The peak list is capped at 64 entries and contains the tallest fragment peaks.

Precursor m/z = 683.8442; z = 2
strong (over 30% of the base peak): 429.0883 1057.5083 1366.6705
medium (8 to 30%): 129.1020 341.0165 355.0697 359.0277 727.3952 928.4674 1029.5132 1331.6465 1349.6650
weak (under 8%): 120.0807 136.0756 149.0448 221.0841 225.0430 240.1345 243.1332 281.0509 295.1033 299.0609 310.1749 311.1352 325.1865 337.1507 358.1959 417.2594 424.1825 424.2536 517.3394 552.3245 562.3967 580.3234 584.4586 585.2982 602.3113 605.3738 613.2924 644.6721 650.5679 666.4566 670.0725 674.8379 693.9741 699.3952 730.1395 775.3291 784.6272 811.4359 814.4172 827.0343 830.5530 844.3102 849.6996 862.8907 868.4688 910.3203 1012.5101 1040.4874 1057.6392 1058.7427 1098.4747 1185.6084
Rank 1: RLFYFSNEKY (prob. 99%)
Calculated monoisotopic mass: 1365.6717 Da
Precursor mass error: +1.5 ppm
Share of listed intensity explained: 50%
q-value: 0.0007
Protein: Translocating chain-associated membrane protein 1 (TRAM1, Q15629)
Protein positions: 237-246
Neutral mass: 1365.674 Da
Order not fixed by the main ion series: R1-F3
What each peak is: {"precursor": 1366.6705, "b8": 1057.5083, "b7": 928.4674, "a8": 1029.5132, "b5": 727.3952, "y2": 310.1749, "b4": 580.3234, "b6": 814.4172, "imm. F": 120.0807, "b3": 417.2594, "precursor-H2O(2+)": 674.8379, "imm. Y": 136.0756, "b9": 1185.6084, "a5": 699.3952, "a4": 552.3245, "b8-NH3": 1040.4874}

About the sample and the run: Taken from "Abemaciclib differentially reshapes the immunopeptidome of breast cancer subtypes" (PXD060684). Sample organism: Homo sapiens. The study examines how the CDK4/6 inhibitor abemaciclib remodels the MHC class I immunopeptidome of breast cancer cells. This dataset covers HR+ CAMA-1 cells treated with abemaciclib or DMSO vehicle, with MHC-I associated peptides analysed by label-free LC-MS/MS. Recorded for this sample: strain: CAMA-1; material: cell line; health: breast adenocarcinoma (HR+); treatment: abemaciclib. A protease was not used on the sample before the peptides were measured. MS instrument: LTQ FT.